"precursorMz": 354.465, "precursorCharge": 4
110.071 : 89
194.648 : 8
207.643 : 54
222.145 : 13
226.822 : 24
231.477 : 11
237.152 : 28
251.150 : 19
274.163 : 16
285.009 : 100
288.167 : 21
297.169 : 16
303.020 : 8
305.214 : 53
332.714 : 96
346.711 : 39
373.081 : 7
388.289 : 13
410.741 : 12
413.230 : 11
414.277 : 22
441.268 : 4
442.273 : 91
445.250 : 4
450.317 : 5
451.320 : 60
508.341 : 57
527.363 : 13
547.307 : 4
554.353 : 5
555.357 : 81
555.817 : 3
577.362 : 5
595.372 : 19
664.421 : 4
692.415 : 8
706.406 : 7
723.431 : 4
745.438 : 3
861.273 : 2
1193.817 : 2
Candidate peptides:
- (+304.21)-HLHQSGK(+304.21) [99%]
PTMs: a TMTpro tag on the N-terminus and a TMTpro tag on K7; Chemical formula: C50[13C]14H105N15[15N]4O16; Monoisotopic mass: 1413.8338 Da; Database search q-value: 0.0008; Measured neutral mass: 1413.831 Da; Residues whose order the peaks leave open: none
Labelled peaks: [(110.071, "immonium H"), (231.477, "b3+++"), (251.150, "internal-LH"), (274.163, "b4+++"), (305.214, "tag ion"), (346.711, "b3++"), (410.741, "b4++"), (414.277, "a1"), (442.273, "b1"), (445.250, "b5-H2O++"), (451.320, "y1"), (508.341, "y2"), (527.363, "a2"), (555.357, "b2"), (577.362, "y3-H2O"), (595.372, "y3"), (664.421, "a3"), (692.415, "b3"), (706.406, "y4-NH3"), (723.431, "y4")]

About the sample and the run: Enzyme used for proteolysis: trypsin. Source instrument: Orbitrap Fusion Lumos.